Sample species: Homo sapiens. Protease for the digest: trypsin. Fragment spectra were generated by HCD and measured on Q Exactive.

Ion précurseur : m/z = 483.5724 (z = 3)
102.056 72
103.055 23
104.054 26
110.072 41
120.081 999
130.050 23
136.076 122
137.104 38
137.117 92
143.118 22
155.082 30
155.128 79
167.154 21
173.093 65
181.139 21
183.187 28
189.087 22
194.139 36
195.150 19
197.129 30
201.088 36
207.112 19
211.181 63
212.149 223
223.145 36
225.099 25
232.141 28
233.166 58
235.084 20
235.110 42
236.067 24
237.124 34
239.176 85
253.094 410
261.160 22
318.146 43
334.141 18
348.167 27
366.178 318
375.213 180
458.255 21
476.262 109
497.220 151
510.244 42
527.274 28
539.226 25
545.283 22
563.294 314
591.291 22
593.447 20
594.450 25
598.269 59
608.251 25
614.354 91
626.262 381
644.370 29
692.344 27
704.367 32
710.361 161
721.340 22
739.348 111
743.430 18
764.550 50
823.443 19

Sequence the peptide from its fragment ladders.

The precursor at m/z 483.5724, charge 3+, has a neutral mass of 1447.695 Da.

y series read C-terminus first; origin at water plus a proton (19.018):
y1 155.128: +136.110 = K(+8.01)
y2 212.149: +57.021 = G
y3 375.213: +163.064 = Y
y4 476.262: +101.049 = T
y5 563.294: +87.032 = S
y6 710.361: +147.067 = F
y7 823.443: +113.082 = L/I
Remainder from the last y ion to MH+: 625.26 = residues left unassigned

In the b series, reading runs from the N-terminus and begins at a proton (1.007):
b2 253.094: +252.087 = a gap (could be D + H, in either order)
b3 366.178: +113.084 = L/I
b4 497.220: +131.042 = M
b5 626.262: +129.042 = E
b6 739.348: +113.086 = L/I

Result: [252.087 Da]LMELFSTYGK(+8), incomplete where a mass is shown. L is written for L/I.

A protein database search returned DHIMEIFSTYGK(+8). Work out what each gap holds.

252.087 Da is DH, whose residues add up to 252.086.
Whole peptide: calculated 1447.690 Da, measured 1447.695.

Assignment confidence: 99%
Peaks accounted for: E immonium (102.056); M immonium (104.054); H immonium (110.072); F immonium (120.081); Y immonium (136.076); y1-H2O (137.117); y1 (155.128); internal ST (189.087); y2-H2O (194.139); internal FS-CO (207.112); y2 (212.149); a2 (225.099); internal IF-CO (233.166); b2-H2O (235.084); internal FS (235.110); b2 (253.094); internal IF (261.160); b3-H2O (348.167); b3 (366.178); y3 (375.213); y4-H2O (458.255); y4 (476.262); b4 (497.220); y5-H2O (545.283); y5 (563.294); a5 (598.269); b5-H2O (608.251); b5 (626.262); y6 (710.361); b6-H2O (721.340); b6 (739.348); y7 (823.443)